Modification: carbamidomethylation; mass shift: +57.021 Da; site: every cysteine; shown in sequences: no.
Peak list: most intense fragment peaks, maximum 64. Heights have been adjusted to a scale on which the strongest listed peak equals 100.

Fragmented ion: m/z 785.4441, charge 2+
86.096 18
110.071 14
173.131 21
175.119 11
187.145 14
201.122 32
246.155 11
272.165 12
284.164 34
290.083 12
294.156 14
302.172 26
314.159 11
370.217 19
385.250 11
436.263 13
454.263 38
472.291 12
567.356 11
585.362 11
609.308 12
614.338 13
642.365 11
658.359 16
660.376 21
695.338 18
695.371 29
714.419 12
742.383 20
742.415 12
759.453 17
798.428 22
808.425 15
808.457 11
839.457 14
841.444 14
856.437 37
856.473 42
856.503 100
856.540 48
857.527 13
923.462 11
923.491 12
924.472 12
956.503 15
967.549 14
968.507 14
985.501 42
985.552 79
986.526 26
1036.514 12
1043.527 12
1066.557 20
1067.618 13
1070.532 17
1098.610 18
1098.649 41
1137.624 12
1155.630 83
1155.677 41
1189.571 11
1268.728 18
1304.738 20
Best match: SLTLGIEPVSPTSLR
Est. probability: 98%
Calculated monoisotopic mass: 1568.8774 Da
Organism: Homo sapiens
Observed mass: 1568.874 Da
Assignments: 86.10 L/I immonium, 173.13 a2, 175.12 y1, 201.12 b2, 284.16 b3-H2O, 302.17 b3, 454.26 b5-H2O, 567.36 b6-H2O, 585.36 b6, 642.37 y6-H2O, 660.38 y6, 742.42 y7-NH3, 839.46 y8-NH3, 856.50 y8, 968.51 y9-NH3, 1098.61 y10, 1137.62 y11-H2O, 1155.63 y11, 1268.73 y12

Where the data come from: Species sampled: Homo sapiens. Peptides were produced with trypsin as the protease. Instrument | TripleTOF 5600.